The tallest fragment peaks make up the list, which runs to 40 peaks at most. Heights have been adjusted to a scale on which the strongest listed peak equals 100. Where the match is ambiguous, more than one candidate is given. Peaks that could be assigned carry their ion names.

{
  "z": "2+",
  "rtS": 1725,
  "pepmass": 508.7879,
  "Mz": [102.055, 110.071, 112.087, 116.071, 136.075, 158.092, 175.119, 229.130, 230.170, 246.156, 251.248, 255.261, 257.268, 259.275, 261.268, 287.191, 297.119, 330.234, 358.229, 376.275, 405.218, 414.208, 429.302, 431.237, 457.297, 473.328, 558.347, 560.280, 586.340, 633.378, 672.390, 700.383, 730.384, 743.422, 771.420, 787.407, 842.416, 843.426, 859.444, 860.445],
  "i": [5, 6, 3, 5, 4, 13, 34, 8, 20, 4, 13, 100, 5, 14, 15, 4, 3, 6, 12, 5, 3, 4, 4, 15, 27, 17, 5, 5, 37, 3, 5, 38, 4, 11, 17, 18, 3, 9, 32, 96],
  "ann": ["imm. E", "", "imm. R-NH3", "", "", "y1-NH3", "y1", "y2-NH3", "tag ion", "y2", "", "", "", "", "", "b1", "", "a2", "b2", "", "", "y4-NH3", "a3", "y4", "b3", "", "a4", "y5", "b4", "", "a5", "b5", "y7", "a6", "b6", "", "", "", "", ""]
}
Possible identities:
#1 [+229.1629]-GAVENAAR, probability 99%
Chemical formula: C39[13C]4H74N13[15N]O14
Precursor error: -0.1 ppm
Intensity explained: 44%
Backbone bonds with an ion: 7 of 7
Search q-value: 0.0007
Protein's organism: Mytilus galloprovincialis
Precursor neutral mass: 1015.561 Da
Order not fixed by the main ion series: none

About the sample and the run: The sample was obtained from Mytilus galloprovincialis. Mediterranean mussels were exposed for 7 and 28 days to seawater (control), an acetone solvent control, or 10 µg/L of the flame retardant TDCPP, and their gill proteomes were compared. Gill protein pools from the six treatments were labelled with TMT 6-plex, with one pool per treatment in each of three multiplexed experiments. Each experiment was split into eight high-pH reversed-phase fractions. The digestion used trypsin. The instrument in this experiment was LTQ Orbitrap Elite.